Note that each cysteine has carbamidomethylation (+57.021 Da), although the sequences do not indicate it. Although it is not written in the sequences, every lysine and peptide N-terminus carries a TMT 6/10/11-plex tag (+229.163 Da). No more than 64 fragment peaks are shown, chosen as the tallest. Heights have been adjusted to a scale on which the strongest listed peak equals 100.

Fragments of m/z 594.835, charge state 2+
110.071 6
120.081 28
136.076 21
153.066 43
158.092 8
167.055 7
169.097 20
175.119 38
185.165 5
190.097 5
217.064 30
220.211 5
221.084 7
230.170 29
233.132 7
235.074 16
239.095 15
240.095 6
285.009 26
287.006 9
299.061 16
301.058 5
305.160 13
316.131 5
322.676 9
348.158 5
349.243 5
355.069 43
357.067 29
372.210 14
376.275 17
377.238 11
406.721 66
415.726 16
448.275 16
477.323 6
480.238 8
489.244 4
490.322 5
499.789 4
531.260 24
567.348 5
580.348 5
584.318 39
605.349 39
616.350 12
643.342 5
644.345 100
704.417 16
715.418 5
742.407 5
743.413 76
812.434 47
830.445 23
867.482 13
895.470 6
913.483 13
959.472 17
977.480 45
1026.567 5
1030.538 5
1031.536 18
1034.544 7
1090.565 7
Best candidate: FIDVYFR (almost certain, 98%)
Modified residues: only the fixed ones
Molecular formula: C56[13C]4H86N11[15N]O13
Calculated monoisotopic mass: 1187.6542 Da
Intensity explained: 33%
Bond coverage: 6 of 6
Neutral mass: 1187.655 Da
Termini: one end was not made by the enzyme
Order not shown by the fragments: none
Peak identities:
110.071 6 unknown
120.081 28 immonium F
136.076 21 immonium Y
153.066 43 unknown
158.092 8 y1-NH3
167.055 7 unknown
169.097 20 unknown
175.119 38 y1
185.165 5 unknown
190.097 5 unknown
217.064 30 unknown
220.211 5 unknown
221.084 7 unknown
230.170 29 tag ion
233.132 7 unknown
235.074 16 unknown
239.095 15 unknown
240.095 6 unknown
285.009 26 unknown
287.006 9 unknown
299.061 16 unknown
301.058 5 unknown
305.160 13 y2-NH3
316.131 5 unknown
322.676 9 unknown
348.158 5 unknown
349.243 5 a1
355.069 43 unknown
357.067 29 unknown
372.210 14 unknown
376.275 17 unknown
377.238 11 b1
406.721 66 y6^2
415.726 16 unknown
448.275 16 unknown
477.323 6 unknown
480.238 8 unknown
489.244 4 unknown
490.322 5 b2
499.789 4 unknown
531.260 24 unknown
567.348 5 unknown
580.348 5 unknown
584.318 39 y4
605.349 39 b3
616.350 12 unknown
643.342 5 unknown
644.345 100 unknown
704.417 16 b4
715.418 5 unknown
742.407 5 unknown
743.413 76 unknown
812.434 47 y6
830.445 23 unknown
867.482 13 b5
895.470 6 unknown
913.483 13 unknown
959.472 17 unknown
977.480 45 unknown
1026.567 5 unknown
1030.538 5 unknown
1031.536 18 unknown
1034.544 7 unknown
1090.565 7 unknown

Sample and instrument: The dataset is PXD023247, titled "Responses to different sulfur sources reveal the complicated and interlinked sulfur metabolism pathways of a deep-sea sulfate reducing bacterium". This one is from Oceanidesulfovibrio marinus. The sample: run type: fraction series; strain: CS1; material: cells. The protease used was trypsin. Spectra were recorded on Q Exactive Plus using HCD fragmentation.